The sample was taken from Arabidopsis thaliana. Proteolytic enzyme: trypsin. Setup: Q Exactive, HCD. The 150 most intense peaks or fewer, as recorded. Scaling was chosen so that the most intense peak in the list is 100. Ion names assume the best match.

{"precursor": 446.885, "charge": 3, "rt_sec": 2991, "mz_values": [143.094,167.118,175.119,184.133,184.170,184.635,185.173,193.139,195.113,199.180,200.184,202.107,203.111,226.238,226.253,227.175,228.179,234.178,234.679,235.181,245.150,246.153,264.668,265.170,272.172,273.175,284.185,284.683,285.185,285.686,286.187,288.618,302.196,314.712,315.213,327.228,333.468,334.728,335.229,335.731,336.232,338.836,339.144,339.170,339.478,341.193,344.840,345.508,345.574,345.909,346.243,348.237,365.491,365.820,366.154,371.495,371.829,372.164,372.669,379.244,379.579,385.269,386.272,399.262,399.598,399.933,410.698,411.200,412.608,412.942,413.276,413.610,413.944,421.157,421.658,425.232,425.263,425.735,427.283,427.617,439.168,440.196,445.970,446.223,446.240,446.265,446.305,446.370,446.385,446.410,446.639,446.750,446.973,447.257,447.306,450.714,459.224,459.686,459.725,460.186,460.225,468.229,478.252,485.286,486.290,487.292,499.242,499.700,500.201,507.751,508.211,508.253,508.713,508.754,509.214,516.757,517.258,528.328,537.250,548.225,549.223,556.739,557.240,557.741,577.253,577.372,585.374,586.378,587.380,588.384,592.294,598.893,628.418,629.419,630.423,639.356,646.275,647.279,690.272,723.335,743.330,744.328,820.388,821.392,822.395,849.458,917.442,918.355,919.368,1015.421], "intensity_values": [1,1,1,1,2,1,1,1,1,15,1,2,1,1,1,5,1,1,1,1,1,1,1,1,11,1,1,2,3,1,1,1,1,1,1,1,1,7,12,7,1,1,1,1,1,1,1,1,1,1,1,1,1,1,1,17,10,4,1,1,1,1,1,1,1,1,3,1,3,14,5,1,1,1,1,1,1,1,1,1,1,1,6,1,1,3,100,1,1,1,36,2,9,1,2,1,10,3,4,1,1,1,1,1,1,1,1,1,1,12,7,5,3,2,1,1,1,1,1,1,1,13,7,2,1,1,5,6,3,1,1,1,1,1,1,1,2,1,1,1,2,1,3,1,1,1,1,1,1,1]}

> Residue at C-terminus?
Arginine, R.

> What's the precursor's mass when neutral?
Take the m/z, subtract 1.00728, multiply what remains by 3, and you get 1337.633 Da.

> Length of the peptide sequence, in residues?
Its length is 11 residues.

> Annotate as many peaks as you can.
175.119: y1+ +R, 272.172: y2+ +P, 439.168: y3+ +S(ph), 288.618: y4++ +H, 690.272: y5+ +N, 918.355: y7+ +PM, 459.686: y7++, 1015.421: y8+ +P, 508.211: y8++, 339.144: y8+++, 556.739: y9++ +P, 371.495: y9+++, 227.175: b2+ +LL, 341.193: y3-H3PO4+, 421.157: y3-H2O+, 478.252: y4-H3PO4+, 592.294: y5-H3PO4+, 723.335: y6-H3PO4+, 820.388: y7-H3PO4+, 410.698: y7-H3PO4++, 917.442: y8-H3PO4+, 459.224: y8-H3PO4++, 499.700: y8-NH3++, 507.751: y9-H3PO4++, 548.225: y9-NH3++, 199.180: a2+, 167.118: internal PP-CO, 195.113: internal PP, 440.196: internal PPMN, 537.250: internal PPPMN, 577.253: internal PPMNH, 200.184: a2+ iso1, 228.179: b2+ iso1, 273.175: y2+ iso1, 339.478: y8+++ iso1, 371.829: y9+++ iso1, 372.164: y9+++ iso2, 411.200: y7-H3PO4++ iso1, 459.725: y8-H3PO4++ iso1, 460.186: y7++ iso1, 460.225: y8-H3PO4++ iso2, 500.201: y8-NH3++ iso1, 508.253: y9-H3PO4++ iso1, 508.713: y8++ iso1, 508.754: y9-H3PO4++ iso2, 509.214: y8++ iso2, 557.240: y9++ iso1, 557.741: y9++ iso2, 821.392: y7-H3PO4+ iso1, 822.395: y7-H3PO4+ iso2

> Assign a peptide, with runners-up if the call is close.
- LLPPPMNHS(ph)PR - very strong